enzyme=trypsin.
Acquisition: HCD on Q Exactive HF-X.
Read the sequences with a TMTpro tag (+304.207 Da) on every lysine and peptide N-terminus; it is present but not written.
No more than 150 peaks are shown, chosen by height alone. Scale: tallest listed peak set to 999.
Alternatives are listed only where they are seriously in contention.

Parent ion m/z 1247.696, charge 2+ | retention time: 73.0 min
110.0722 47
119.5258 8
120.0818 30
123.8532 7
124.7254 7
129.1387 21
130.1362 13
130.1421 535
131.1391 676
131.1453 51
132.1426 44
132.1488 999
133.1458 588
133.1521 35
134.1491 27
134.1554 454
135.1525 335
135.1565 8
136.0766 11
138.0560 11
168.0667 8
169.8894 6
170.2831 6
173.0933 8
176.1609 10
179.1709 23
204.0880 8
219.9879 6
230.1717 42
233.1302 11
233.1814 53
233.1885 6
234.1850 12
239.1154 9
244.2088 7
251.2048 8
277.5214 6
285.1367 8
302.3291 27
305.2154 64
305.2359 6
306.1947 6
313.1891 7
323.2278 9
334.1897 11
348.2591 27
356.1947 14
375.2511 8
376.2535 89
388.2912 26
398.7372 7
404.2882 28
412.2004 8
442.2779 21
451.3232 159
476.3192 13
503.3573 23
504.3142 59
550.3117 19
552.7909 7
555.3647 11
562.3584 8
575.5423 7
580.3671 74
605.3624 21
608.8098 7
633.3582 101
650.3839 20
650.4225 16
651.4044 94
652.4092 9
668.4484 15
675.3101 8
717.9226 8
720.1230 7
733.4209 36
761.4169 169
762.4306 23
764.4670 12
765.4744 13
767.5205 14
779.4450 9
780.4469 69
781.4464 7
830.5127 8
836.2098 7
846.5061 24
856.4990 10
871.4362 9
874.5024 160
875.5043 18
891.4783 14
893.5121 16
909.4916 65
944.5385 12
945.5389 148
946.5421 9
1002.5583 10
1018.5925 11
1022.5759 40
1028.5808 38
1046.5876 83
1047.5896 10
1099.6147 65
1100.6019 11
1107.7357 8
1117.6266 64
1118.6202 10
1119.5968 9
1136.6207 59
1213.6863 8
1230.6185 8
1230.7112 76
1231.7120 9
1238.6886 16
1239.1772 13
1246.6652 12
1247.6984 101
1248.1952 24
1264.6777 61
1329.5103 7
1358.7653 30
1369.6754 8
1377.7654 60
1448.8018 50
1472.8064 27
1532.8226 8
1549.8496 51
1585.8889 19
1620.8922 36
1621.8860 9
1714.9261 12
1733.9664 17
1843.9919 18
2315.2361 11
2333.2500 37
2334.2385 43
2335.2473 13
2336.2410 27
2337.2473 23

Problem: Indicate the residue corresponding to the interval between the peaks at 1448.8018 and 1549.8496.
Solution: Peak-to-peak difference 101.0478; matches threonine (T), residue mass 101.0477.

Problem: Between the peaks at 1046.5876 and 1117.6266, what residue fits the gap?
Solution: The residue matching the gap of 71.0390 is alanine (A), residue mass 71.0371.

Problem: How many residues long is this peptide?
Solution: Peptide length = 17 residues.

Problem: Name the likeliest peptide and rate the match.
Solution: AQEQLATALQNLEEAEK
Reliability: 99%

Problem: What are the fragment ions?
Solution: 129.14 reporter ion | 130.14 reporter ion | 130.14 reporter ion | 131.14 reporter ion | 131.15 reporter ion | 132.14 reporter ion | 132.15 reporter ion | 133.15 reporter ion | 133.15 reporter ion | 134.15 reporter ion | 134.16 reporter ion | 135.15 reporter ion | 135.16 reporter ion | 173.09 int AT | 305.22 whole tag | 313.19 int QLA | 348.26 a1 | 356.19 int LQN | 376.25 b1 | 451.32 y1 | 476.32 a2 | 504.31 b2 | 562.36 y2-H2O | 580.37 y2 | 605.36 a3 | 633.36 b3 | 651.40 y3 | 652.41 y3 M+1 | 733.42 a4 | 761.42 b4 | 762.43 y4-H2O | 780.45 y4 | 781.45 y4 M+1 | 846.51 a5 | 856.50 b5-H2O | 874.50 b5 | 875.50 b5 M+1 | 891.48 y5-H2O | 909.49 y5 | 945.54 b6 | 946.54 b6 M+1 | 1018.59 a7 | 1022.58 y6 | 1028.58 b7-H2O | 1046.59 b7 | 1047.59 b7 M+1 | 1099.61 b8-H2O | 1100.60 b8-NH3 | 1117.63 b8 | 1118.62 b8 M+1 | 1119.60 y7-NH3 | 1136.62 y7 | 1213.69 b9-NH3 | 1230.71 b9 | 1231.71 b9 M+1 | 1238.69 prec-H2O++ | 1247.70 prec++ | 1248.20 prec++ M+1 | 1264.68 y8 | 1358.77 b10 | 1377.77 y9 | 1448.80 y10 | 1472.81 b11 | 1532.82 y11-NH3 | 1549.85 y11 | 1585.89 b12 | 1620.89 y12 | 1621.89 y12 M+1 | 1733.97 y13 | 1843.99 b14